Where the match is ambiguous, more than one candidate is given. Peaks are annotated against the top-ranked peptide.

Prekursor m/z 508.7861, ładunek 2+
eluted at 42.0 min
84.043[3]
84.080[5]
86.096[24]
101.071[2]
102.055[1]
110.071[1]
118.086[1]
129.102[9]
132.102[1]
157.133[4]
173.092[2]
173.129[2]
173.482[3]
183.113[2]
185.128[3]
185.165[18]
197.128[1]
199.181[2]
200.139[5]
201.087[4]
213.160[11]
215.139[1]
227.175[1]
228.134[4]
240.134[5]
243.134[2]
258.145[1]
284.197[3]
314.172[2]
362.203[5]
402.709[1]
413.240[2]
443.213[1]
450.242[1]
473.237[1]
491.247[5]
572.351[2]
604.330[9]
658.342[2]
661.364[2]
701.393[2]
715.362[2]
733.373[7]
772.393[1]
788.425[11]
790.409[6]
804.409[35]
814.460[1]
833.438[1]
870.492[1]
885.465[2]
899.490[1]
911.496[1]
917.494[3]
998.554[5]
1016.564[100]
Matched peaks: y4 (362.203); y5 +E (491.247); y6 +L (604.330); y7 +E (733.373); y8 +A (804.409); y8++ (402.709); y9 +L (917.494); b2 +VL (213.160); b3 +A (284.197); b4 +E (413.240); b8 (870.492); y5-H2O (473.237); y7-H2O (715.362); y9-H2O (899.490); y9-H2O++ (450.242); a2 (185.165); parent (1016.564); int(LAE) (314.172); int(AELE) (443.213); immonium E-H2O (84.043); immonium K-NH3 (84.080); immonium L/I (86.096); immonium E (102.055)
Possible sequences: {"VLAELEKSGA": "99%"}
Elemental formula: C44H77N11O16; Precursor mass error: +2.6 ppm; Matched intensity: 72%; Backbone bonds with an ion: 7 of 9; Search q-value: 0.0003; Protein: Ras-related protein Rab-34 (RAB34, Q9BZG1); Measured neutral mass: 1015.558 Da; Residues the ladder does not order: K7-S8, G9-A10

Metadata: This sample is of Homo sapiens origin. The samples were not digested with a protease. Data were collected on Orbitrap Fusion.